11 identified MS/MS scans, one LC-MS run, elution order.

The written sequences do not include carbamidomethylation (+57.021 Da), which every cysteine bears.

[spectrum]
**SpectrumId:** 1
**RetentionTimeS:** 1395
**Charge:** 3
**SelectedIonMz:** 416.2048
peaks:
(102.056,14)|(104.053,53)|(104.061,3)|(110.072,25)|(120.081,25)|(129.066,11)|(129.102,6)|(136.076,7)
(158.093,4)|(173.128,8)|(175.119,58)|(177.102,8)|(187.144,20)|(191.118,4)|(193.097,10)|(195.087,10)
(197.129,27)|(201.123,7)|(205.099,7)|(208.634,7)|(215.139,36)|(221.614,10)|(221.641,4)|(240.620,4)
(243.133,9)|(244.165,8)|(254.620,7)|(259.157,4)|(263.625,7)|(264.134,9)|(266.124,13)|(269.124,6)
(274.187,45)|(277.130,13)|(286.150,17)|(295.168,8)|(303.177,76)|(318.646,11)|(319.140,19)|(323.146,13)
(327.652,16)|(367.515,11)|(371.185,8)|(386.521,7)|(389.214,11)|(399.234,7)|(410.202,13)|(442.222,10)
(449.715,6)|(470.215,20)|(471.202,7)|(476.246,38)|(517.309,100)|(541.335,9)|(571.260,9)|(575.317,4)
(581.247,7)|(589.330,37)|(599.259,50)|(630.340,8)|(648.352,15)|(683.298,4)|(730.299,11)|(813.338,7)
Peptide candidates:
1. AGHGFEMTIQR, almost certain
Matched intensity: 66%; Taxon: Psylliodes chrysocephalus; Order taken from the database: A1-G2
Marked peaks:
  102.056 Imm-E
  104.053 Imm-M
  110.072 Imm-H
  120.081 Imm-F
  129.066 b2
  158.093 y1-NH3
  175.119 y1
  177.102 internal GF-CO
  187.144 internal TI-CO
  195.087 internal GH
  197.129 internal TI-H2O
  205.099 internal GF
  208.634 y3 2+
  215.139 internal TI
  259.157 y4 2+
  266.124 b3
  286.150 y2-NH3
  303.177 y2
  323.146 b4
  399.234 y3-NH3
  410.202 prec-H2O 3+
  442.222 a5
  470.215 b5
  471.202 internal HGFE
  517.309 y4
  571.260 a6
  581.247 b6-H2O
  599.259 b6
  630.340 y5-H2O
  648.352 y5
  730.299 b7
  813.338 b8-H2O

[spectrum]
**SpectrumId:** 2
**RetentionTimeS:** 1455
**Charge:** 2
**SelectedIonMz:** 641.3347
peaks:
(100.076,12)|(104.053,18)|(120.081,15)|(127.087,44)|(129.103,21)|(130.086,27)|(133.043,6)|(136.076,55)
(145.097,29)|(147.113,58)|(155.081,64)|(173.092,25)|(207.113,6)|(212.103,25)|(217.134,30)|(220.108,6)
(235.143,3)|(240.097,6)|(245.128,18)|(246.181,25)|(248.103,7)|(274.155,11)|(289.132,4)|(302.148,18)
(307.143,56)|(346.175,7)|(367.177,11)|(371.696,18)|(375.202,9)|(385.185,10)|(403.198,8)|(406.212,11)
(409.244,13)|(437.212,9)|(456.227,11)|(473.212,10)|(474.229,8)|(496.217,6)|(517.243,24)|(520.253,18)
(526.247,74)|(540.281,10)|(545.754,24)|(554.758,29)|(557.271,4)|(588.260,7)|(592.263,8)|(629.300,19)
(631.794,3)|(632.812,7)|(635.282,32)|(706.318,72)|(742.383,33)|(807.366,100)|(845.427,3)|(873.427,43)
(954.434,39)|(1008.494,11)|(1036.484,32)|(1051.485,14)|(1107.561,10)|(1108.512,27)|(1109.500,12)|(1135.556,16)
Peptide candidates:
1. RGSGDGVIMYVK, almost certain
Matched intensity: 31%; Taxon: Psylliodes chrysocephalus; Order taken from the database: R1-D5, G6-V7
Marked peaks:
  104.053 Imm-M
  129.103 y1-H2O
  130.086 y1-NH3
  136.076 Imm-Y
  147.113 y1
  246.181 y2
  371.696 b8 2+
  409.244 y3
  437.212 b9 2+
  473.212 b5
  540.281 y4
  629.300 b7
  632.812 prec-NH3 2+
  742.383 b8
  845.427 a9
  873.427 b9
  1008.494 a10
  1036.484 b10
  1107.561 y11-H2O
  1135.556 b11
Probable co-eluting peptide: ATGPFTADNVCK, 2+, precursor 640.80. Ions: b2 173.092, y2 307.143, y3 406.212, y4 520.253, y5 635.282, y6 706.318, y7 807.366, y8 954.434, y9 1051.485, y10 1108.512

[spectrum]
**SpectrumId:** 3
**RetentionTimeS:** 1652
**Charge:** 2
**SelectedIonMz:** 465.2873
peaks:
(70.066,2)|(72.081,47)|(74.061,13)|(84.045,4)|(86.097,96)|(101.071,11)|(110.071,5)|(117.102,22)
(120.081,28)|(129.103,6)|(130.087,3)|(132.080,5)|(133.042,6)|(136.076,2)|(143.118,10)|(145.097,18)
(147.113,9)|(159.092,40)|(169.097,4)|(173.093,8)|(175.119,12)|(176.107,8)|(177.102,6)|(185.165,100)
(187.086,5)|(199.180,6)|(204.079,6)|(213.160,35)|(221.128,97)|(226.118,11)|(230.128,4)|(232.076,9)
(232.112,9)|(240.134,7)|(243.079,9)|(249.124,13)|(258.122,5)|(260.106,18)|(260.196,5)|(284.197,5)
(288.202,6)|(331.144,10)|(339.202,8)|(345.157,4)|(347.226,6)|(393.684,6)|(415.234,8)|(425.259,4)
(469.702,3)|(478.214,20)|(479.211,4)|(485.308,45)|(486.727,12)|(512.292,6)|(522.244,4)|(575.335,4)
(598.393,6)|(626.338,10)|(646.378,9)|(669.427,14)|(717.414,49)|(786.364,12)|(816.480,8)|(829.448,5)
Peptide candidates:
1. IVAALDTVK, almost certain
Matched intensity: 40%; Taxon: Psylliodes chrysocephalus; Order taken from the database: L5-D6, T7-V8
Marked peaks:
  72.081 Imm-V
  74.061 Imm-T
  86.097 Imm-L/I
  129.103 y1-H2O
  130.087 y1-NH3
  147.113 y1
  185.165 a2
  213.160 b2
  284.197 b3
  347.226 y3
  575.335 y5
  646.378 y6
  717.414 y7
  816.480 y8
Probable co-eluting peptide: VCALPQIK, 2+, precursor 464.77. Ions: b2 260.106, y2 260.196, b3 331.144, y4 485.308, y5 598.393, y6 669.427

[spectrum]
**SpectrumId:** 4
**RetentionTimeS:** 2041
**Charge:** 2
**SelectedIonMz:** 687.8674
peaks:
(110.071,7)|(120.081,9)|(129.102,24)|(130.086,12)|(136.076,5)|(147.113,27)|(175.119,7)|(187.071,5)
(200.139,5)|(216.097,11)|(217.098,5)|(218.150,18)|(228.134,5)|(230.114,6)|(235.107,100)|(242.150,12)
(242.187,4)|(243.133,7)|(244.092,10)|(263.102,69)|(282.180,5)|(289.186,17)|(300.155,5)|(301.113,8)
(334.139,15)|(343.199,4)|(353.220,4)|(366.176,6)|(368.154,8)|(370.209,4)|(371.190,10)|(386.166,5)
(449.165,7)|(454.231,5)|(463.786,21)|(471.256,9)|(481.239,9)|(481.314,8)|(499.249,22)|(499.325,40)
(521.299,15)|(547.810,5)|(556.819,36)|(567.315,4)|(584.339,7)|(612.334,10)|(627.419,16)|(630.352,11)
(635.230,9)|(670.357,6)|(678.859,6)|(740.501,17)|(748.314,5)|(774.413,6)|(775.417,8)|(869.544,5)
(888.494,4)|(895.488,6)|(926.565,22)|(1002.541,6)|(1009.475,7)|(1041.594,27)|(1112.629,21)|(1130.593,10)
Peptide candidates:
1. DFADGELKPIAAK, almost certain
Matched intensity: 72%; Taxon: Psylliodes chrysocephalus; Order taken from the database: P9-I10
Marked peaks:
  120.081 Imm-F
  129.102 y1-H2O
  130.086 y1-NH3
  147.113 y1
  187.071 internal AD
  200.139 y2-H2O
  218.150 y2
  235.107 a2
  242.187 internal LK
  243.133 internal EL
  244.092 internal ADG
  263.102 b2
  282.180 internal PIA
  289.186 y3
  300.155 internal GEL
  334.139 b3
  353.220 internal PIAA
  449.165 b4
  463.786 y9 2+
  499.325 y5
  521.299 y10 2+
  547.810 y11-H2O 2+
  556.819 y11 2+
  627.419 y6
  630.352 y12 2+
  635.230 b6
  678.859 prec-H2O 2+
  740.501 y7
  748.314 b7
  869.544 y8
  926.565 y9
  1041.594 y10
  1112.629 y11

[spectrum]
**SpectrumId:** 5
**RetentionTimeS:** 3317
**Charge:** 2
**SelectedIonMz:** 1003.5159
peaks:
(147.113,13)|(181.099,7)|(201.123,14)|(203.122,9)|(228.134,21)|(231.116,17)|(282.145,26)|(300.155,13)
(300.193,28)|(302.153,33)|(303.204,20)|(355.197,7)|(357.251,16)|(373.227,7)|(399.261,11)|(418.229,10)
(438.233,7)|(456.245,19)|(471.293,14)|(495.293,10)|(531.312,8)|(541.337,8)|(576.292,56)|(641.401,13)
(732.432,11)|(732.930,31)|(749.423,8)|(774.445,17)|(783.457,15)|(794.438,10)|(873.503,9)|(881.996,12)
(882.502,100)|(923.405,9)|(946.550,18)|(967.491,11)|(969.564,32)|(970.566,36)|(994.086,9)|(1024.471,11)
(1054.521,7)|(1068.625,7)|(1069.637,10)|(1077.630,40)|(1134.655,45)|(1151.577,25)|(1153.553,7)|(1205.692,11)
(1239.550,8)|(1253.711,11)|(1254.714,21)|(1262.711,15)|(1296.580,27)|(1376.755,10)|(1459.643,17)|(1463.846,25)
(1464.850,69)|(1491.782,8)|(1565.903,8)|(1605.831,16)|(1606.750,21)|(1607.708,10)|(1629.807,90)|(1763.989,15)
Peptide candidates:
1. VMAVNDNGAGPPLEGINPIK, highly likely
Matched intensity: 24%; Taxon: Psylliodes chrysocephalus; Order taken from the database: V1-M2, P11-E14, G15-I16, P18-I19
Marked peaks:
  147.113 y1
  203.122 a2
  231.116 b2
  282.145 internal LEG-H2O
  300.155 internal LEG
  302.153 b3
  357.251 y3
  471.293 y4
  641.401 y6
  1077.630 y10
  1134.655 y11
  1205.692 y12
  1262.711 y13
  1376.755 y14
  1491.782 y15
  1605.831 y16
Probable co-eluting peptide: IKPTTPIGQVPVLEIDGVK, 2+, precursor 1002.59. Ions: y3 303.204, y4 418.229, y5 531.312, b5 541.337, y9 969.564, y10 1068.625, y12 1253.711, y14 1463.846

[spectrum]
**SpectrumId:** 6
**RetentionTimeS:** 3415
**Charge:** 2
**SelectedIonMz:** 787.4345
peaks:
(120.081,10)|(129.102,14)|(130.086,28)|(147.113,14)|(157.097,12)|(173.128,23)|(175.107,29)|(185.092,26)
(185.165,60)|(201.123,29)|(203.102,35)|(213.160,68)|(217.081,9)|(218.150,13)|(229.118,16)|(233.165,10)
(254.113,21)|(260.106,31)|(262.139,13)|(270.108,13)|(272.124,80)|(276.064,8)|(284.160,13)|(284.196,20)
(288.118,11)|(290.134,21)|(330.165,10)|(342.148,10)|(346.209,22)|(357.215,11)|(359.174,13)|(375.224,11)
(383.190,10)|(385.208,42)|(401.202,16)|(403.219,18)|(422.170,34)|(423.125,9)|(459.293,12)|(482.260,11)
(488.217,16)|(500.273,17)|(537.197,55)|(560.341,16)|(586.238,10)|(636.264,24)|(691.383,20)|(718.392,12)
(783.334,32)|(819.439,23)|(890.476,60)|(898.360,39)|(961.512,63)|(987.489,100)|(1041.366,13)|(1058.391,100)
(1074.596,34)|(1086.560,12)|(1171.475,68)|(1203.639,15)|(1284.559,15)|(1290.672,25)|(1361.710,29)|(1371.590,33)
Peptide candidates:
1. VLASELAAQMTLGAAK, almost certain
Matched intensity: 41%; Taxon: Psylliodes chrysocephalus; Order taken from the database: V1-L2, G13-A14
Marked peaks:
  129.102 y1-H2O
  130.086 y1-NH3
  147.113 y1
  185.165 a2
  201.123 y2-NH3
  213.160 b2
  218.150 y2
  270.108 internal ASE-H2O
  284.196 b3
  288.118 internal ASE
  330.165 internal SEL
  346.209 y4
  385.208 internal ELAA
  401.202 internal LASE
  459.293 y5
  482.260 b5-H2O
  500.273 b5
  560.341 y6
  691.383 y7
  819.439 y8
  890.476 y9
  961.512 y10
  1074.596 y11
  1203.639 y12
  1290.672 y13
  1361.710 y14

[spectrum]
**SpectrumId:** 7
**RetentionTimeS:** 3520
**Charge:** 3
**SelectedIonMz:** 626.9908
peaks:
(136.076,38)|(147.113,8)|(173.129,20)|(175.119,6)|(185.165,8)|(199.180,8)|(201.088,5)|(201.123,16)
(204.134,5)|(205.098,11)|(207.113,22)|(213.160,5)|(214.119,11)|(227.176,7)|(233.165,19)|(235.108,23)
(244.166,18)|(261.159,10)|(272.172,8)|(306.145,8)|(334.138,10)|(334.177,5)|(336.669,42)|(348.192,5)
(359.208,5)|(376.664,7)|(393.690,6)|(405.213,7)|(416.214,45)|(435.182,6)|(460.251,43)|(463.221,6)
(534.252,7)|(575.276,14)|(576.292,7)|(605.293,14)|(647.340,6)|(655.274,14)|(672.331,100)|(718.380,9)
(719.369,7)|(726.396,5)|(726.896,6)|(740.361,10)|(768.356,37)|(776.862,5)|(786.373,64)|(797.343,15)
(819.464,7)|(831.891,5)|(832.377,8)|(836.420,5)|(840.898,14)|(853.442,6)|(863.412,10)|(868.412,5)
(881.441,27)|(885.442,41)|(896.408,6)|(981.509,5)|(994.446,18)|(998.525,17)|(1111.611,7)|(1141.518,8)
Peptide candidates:
1. YAAEYGIIIVNPDTSPR, almost certain
Matched intensity: 62%; Taxon: Psylliodes chrysocephalus; Order taken from the database: Y1-A2, E4-G6, T14-S15
Marked peaks:
  136.076 Imm-Y
  175.119 y1
  185.165 internal IV-CO
  199.180 internal II-CO
  201.088 internal AE
  207.113 a2
  213.160 internal IV
  214.119 internal VN
  227.176 internal II
  235.108 b2
  272.172 y2
  306.145 b3
  334.177 internal YGI
  336.669 y6 2+
  393.690 y7 2+
  460.251 y4
  463.221 internal EYGI
  575.276 y5
  655.274 b6
  672.331 y6
  740.361 a7
  768.356 b7
  786.373 y7
  853.442 a8
  868.412 y8-NH3
  881.441 b8
  885.442 y8
  998.525 y9
  1111.611 y10

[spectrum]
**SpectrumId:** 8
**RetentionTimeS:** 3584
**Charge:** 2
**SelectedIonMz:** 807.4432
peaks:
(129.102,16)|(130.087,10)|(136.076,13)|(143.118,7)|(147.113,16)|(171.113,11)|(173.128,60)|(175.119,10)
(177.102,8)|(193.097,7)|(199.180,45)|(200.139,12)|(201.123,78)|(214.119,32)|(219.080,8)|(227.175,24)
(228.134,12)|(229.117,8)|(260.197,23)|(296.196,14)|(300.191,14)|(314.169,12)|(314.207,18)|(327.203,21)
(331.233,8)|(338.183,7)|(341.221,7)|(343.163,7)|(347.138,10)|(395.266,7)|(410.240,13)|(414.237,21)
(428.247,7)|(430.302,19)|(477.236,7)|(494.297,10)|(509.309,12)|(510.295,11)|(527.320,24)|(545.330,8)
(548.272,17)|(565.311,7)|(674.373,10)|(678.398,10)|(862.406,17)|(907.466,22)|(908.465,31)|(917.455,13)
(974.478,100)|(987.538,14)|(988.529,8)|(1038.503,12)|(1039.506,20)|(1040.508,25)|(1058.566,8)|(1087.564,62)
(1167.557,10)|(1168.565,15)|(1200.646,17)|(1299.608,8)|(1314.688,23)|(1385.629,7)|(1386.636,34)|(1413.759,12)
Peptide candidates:
1. TVVNLLGNEEDGILK, almost certain
Matched intensity: 57%; Taxon: Psylliodes chrysocephalus; Order taken from the database: T1-V2, N8-E9, G12-I13
Marked peaks:
  129.102 y1-H2O
  130.087 y1-NH3
  143.118 internal LG-CO
  147.113 y1
  171.113 internal LG
  173.128 a2
  200.139 internal NL-CO
  201.123 b2
  214.119 internal VN
  228.134 internal NL
  260.197 y2
  300.191 b3
  327.203 internal VNL
  341.221 internal NLL
  414.237 b4
  430.302 y4
  509.309 b5-H2O
  510.295 b5-NH3
  527.320 b5
  545.330 y5
  674.373 y6
  917.455 y8
  974.478 y9
  1087.564 y10
  1167.557 b11-NH3
  1200.646 y11
  1314.688 y12
  1413.759 y13
Probable co-eluting peptide: IISMQMGGDLGAVYR, 2+, precursor 805.90. Ions: y1 175.119, b2 227.175, b3 314.207, y2 338.183, y5 565.311, y6 678.398, y9 907.466, y10 1038.503

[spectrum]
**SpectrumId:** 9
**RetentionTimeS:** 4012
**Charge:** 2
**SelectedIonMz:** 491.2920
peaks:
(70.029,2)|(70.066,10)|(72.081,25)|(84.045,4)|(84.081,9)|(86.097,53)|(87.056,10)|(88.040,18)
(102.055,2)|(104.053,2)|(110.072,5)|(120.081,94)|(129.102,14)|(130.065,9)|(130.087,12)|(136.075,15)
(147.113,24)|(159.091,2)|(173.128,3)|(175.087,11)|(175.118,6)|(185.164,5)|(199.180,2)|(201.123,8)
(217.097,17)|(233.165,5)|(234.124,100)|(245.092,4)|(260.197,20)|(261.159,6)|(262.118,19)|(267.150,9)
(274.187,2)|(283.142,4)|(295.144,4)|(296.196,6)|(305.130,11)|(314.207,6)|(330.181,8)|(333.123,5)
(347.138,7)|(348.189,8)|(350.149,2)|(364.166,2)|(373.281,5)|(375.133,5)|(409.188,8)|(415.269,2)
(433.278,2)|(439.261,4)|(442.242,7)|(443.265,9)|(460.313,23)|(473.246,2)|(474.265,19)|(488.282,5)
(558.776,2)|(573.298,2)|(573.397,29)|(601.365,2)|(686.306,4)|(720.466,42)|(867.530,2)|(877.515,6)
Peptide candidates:
1. NFFLSILK, almost certain
Matched intensity: 69%; Taxon: Psylliodes chrysocephalus; Order taken from the database: none
Marked peaks:
  84.081 Imm-K-NH3
  86.097 Imm-L/I
  87.056 a1
  120.081 Imm-F
  129.102 y1-H2O
  130.087 y1-NH3
  147.113 y1
  173.128 internal LS-CO
  201.123 internal LS
  233.165 internal FL-CO
  234.124 a2
  245.092 b2-NH3
  260.197 y2
  261.159 internal FL
  262.118 b2
  267.150 internal FF-CO
  295.144 internal FF
  296.196 internal LSI-H2O
  314.207 internal LSI
  330.181 internal FLS-H2O
  348.189 internal FLS
  373.281 y3
  409.188 b3
  460.313 y4
  573.397 y5
  720.466 y6
  867.530 y7

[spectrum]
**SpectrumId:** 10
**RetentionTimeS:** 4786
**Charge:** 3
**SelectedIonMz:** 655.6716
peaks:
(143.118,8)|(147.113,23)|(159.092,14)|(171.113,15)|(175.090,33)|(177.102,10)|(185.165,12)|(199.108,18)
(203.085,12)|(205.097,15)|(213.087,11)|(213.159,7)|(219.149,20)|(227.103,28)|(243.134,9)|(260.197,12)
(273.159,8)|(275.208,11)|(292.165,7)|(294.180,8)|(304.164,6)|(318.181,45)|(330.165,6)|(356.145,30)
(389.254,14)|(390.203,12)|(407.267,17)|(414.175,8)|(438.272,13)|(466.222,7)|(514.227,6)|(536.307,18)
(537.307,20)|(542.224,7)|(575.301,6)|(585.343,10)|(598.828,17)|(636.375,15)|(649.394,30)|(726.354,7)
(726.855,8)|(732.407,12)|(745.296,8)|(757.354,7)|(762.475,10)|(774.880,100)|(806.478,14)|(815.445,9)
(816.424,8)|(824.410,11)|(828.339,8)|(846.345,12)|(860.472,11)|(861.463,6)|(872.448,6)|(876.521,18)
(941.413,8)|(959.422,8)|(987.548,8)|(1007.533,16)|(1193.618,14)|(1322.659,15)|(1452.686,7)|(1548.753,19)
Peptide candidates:
1. LGFVPEEWFQFFYKK, almost certain
Matched intensity: 43%; Taxon: Psylliodes chrysocephalus; Order taken from the database: L1-G2
Marked peaks:
  143.118 a2
  147.113 y1
  159.092 Imm-W
  171.113 b2
  275.208 y2
  304.164 internal GFV
  318.181 b3
  356.145 internal PEE
  438.272 y3
  542.224 internal PEEW
  585.343 y4
  726.354 y10 2+
  726.855 y10 2+ M+1
  732.407 y5
  774.880 y11 2+
  824.410 y12 2+
  860.472 y6
  1007.533 y7
  1193.618 y8
  1322.659 y9
  1548.753 y11

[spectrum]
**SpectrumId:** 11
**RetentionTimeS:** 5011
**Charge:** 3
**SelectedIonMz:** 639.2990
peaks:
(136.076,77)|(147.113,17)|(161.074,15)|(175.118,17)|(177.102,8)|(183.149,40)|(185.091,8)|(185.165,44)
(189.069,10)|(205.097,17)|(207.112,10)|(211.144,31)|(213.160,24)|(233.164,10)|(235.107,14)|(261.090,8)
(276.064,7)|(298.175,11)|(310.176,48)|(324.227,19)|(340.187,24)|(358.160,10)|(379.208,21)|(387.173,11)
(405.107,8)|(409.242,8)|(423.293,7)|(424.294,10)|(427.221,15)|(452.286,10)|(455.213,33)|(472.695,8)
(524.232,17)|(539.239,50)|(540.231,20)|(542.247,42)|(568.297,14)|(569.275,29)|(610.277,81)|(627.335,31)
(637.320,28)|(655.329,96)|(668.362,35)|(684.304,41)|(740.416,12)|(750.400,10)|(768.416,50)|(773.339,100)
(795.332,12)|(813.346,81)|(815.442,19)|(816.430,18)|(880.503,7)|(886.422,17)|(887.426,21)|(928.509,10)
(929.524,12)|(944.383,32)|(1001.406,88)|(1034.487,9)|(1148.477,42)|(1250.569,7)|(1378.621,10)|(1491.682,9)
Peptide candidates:
1. SPLEDLIFGMEDCVYK, almost certain
Matched intensity: 62%; Taxon: Psylliodes chrysocephalus; Order taken from the database: S1-P2
Marked peaks:
  136.076 Imm-Y
  147.113 y1
  161.074 internal GM-CO
  177.102 internal FG-CO
  183.149 internal PL-CO
  185.091 b2
  189.069 internal GM
  205.097 internal FG
  211.144 internal PL
  261.090 internal ME
  276.064 internal DC
  298.175 b3
  310.176 y2
  340.187 internal PLE
  358.160 internal LED
  405.107 internal EDC
  409.242 y3
  427.221 b4
  455.213 internal PLED
  472.695 y7 2+
  524.232 b5-H2O
  542.247 b5
  568.297 internal PLEDL
  569.275 y4
  627.335 a6
  637.320 b6-H2O
  655.329 b6
  684.304 y5
  740.416 a7
  750.400 b7-H2O
  768.416 b7
  795.332 y6-H2O
  813.346 y6
  944.383 y7
  1001.406 y8
  1148.477 y9

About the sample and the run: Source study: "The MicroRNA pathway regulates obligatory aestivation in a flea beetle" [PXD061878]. The sample was obtained from Psylliodes chrysocephalus. Experimental condition: material: whole body, adult females (pool of 4). The proteins underwent trypsin digestion. Acquired on Q Exactive with HCD.